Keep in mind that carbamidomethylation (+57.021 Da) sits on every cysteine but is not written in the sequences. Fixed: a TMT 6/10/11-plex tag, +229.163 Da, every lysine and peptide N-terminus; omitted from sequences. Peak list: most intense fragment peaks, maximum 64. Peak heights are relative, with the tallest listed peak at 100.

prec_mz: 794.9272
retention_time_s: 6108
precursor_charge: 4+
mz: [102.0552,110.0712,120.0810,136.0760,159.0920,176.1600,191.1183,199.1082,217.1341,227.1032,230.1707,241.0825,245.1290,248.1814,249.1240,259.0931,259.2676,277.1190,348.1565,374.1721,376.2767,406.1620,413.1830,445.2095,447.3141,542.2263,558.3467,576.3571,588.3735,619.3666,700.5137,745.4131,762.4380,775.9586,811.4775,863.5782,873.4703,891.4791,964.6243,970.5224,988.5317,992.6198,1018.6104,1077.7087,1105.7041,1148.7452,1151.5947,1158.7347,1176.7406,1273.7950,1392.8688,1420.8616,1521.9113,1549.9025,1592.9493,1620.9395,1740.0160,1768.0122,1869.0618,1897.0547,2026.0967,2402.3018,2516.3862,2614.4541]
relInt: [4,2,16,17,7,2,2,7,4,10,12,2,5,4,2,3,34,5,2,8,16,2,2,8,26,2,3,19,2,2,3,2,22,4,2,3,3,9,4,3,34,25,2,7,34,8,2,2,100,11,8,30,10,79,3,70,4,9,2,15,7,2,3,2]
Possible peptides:
1. LKYELAPFEAFEEYPEWEAK | 99%
Calculated monoisotopic mass: 3175.6726 Da; Error: +2.2 ppm; Backbone bonds with an ion: 18 of 19; Protein: Aminopeptidase AmpS (ampS, P39762)
Peak annotations: E immonium = 102.06; F immonium = 120.08; Y immonium = 136.08; W immonium = 159.09; int PE-CO = 199.11; int PF-CO = 217.13; int PE = 227.10; tag ion = 230.17; int EE-H2O = 241.08; int PF = 245.13; int FE-CO = 249.12; int EE = 259.09; int FE = 277.12; int FEA = 348.16; int PFE = 374.17; y1 = 376.28; int FEE = 406.16; int PEW = 413.18; int APFE = 445.21; y2 = 447.31; int PEWE = 542.23; y3-H2O = 558.35; y3 = 576.36; b2 = 700.51; y4-NH3 = 745.41; y4 = 762.44; b3 = 863.58; y5-H2O = 873.47; y5 = 891.48; a4 = 964.62; y6-H2O = 970.52; y6 = 988.53; b4 = 992.62; a5 = 1077.71; b5 = 1105.70; a6 = 1148.75; y7 = 1151.59; b6-H2O = 1158.73; b6 = 1176.74; b7 = 1273.80; a8 = 1392.87; b8 = 1420.86; a9 = 1521.91; b9 = 1549.90; a10 = 1592.95; b10 = 1620.94; a11 = 1740.02; b11 = 1768.01; a12 = 1869.06; b12 = 1897.05; b13 = 2026.10

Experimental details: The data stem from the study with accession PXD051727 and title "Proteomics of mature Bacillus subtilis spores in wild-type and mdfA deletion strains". Sample organism: Bacillus subtilis PY79. Experimental condition: strain: PY79; material: mature spores; extract: high pH reversed-phase peptide fraction; fraction: 5. The digest was prepared with trypsin. Acquisition was done on Orbitrap Fusion.